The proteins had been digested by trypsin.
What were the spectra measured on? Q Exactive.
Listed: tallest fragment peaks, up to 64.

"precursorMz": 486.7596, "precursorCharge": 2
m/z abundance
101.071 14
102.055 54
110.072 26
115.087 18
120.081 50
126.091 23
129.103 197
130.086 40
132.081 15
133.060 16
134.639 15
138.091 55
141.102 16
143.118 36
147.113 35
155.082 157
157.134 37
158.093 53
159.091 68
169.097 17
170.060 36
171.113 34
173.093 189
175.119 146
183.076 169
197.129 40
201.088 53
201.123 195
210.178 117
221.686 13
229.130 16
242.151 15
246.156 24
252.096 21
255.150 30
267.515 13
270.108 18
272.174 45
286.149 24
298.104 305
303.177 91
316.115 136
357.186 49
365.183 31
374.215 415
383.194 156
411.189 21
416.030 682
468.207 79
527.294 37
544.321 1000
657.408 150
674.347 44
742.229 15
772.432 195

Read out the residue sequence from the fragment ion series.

Charge 2+ and m/z 486.7596 put the neutral mass of the precursor at 971.505 Da.

From a start of water plus a proton (19.018), the y ions read from the C-terminal end:
y1 175.119: +156.101 = R
y2 246.156: +71.037 = A
y3 303.177: +57.021 = G
y4 374.215: +71.038 = A
y6 544.321: +170.106 = a gap consistent with A + V, or G + L/I
y7 657.408: +113.087 = L/I
y8 772.432: +115.024 = D
Delta (MH+ - last y): 200.08 = a gap consistent with A + E, or C + P

From a start of one proton (1.007), the b ions read from the N-terminal end:
b2 201.088: +200.081 = a gap consistent with A + E, or C + P
b3 316.115: +115.027 = D

The steps fix <200.081>DL<170.106>AGAR, where a mass stands for residues that they leave open. Mass does not tell L from I, so L stands for either.

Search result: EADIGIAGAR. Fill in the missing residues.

EA weighs 200.080, for the gap of 200.081.
GI weighs 170.106, for the gap of 170.106.
Total: 971.504 Da calculated, 971.505 Da from the precursor.

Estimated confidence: almost certain
Peak annotations: 544.32 y6, 374.22 y4, 298.10 b3-H2O, 772.43 y8, 173.09 a2, 183.08 b2-H2O, 657.41 y7, 175.12 y1, 316.12 b3, 303.18 y3, 468.21 b5-H2O, 102.06 a1, 201.09 b2, 158.09 y1-NH3, 357.19 y4-NH3, 527.29 y6-NH3, 143.12 internal-IG-CO, 171.11 internal-IG, 286.15 y3-NH3, 246.16 y2, 411.19 b4-H2O, 229.13 y2-NH3, 242.15 internal-GIA